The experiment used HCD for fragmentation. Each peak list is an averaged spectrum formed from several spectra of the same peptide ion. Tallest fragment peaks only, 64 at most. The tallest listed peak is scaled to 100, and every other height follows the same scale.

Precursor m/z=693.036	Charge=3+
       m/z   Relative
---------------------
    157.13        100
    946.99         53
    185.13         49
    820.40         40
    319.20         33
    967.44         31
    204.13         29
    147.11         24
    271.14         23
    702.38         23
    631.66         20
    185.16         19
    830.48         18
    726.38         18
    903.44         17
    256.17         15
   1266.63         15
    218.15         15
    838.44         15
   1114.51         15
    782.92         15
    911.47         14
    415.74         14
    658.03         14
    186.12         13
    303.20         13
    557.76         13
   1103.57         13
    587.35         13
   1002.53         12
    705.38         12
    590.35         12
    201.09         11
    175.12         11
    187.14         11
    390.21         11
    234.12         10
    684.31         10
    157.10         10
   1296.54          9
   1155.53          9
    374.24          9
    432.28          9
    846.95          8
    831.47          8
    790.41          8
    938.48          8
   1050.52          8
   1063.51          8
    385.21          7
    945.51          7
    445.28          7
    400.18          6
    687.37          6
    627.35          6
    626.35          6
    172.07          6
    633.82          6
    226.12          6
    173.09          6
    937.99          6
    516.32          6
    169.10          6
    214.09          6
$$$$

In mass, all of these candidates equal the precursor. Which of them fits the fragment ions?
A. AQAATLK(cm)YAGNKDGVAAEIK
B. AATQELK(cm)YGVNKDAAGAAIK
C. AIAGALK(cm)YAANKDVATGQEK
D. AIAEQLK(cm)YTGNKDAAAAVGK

Pick D, AIAEQLK(cm)YTGNKDAAAAVGK. Matched b and y ions: 2 for A, 2 for B, 5 for C and 19 for D.

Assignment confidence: 0.99
Assigned peaks:
y1	147.11
internal VG	157.10
a2	157.13
internal GN	172.07
internal AE-CO	173.09
b2	185.13
y2-H2O	186.12
internal AE	201.09
y2	204.13
b3	256.17
y3	303.20
y4	374.24
b4	385.21
y9 2+	415.74
y5	445.28
y6	516.32
y7	587.35
b6	626.35
y18 3+	631.66
y8	702.38
y14 2+	726.38
y15 2+	782.92
y9	830.48
y9 iso1	831.47
y16-NH3 2+	838.44
y16 2+	846.95
y17 2+	911.47
y18-H2O 2+	937.99
y18-NH3 2+	938.48
y18 2+	946.99